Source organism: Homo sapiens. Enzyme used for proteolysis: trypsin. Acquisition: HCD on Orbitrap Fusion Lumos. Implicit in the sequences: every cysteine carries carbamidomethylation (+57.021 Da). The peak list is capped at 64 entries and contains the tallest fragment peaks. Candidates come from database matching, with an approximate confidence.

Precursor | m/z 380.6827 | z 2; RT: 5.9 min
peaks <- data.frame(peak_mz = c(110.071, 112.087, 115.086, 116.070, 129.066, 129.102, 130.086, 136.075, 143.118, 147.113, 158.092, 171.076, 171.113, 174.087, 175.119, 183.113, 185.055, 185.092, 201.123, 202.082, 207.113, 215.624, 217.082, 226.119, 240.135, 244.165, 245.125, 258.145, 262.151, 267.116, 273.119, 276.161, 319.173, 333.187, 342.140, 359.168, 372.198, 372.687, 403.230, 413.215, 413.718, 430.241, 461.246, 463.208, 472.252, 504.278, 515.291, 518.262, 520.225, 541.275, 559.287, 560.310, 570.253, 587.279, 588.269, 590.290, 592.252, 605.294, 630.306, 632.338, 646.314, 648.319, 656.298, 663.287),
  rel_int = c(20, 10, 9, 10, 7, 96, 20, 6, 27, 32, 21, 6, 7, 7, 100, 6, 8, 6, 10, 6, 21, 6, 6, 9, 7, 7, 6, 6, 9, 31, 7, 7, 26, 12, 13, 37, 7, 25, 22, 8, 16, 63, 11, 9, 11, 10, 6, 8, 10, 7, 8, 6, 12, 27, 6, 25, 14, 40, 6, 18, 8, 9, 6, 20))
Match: NSEPSAR
Match probability: 98%
Modified residues: none; Calculated mass: 759.3511 Da; Mass error: -0.4 ppm; Backbone bonds with an ion: 5 of 6; Protein: Septin-9 (SEPTIN9, Q9UHD8); Location: 70-76; Protein's organism: Homo sapiens; Precursor neutral mass: 759.351 Da; Order not fixed by the main ion series: S5-A6
Identified fragments:
| m/z | ion |
|---|---|
| 175.119 | y1 |
| 333.187 | y3 |
| 430.241 | y4 |
| 215.624 | y4^2+ |
| 559.287 | y5 |
| 646.314 | y6 |
| 202.082 | b2 |
| 158.092 | y1-17 |
| 413.215 | y4-17 |
| 207.113 | y4-17^2+ |
| 541.275 | y5-18 |
| 185.055 | b2-17 |
| 174.087 | a2 |
| 112.087 | immonium R-17 |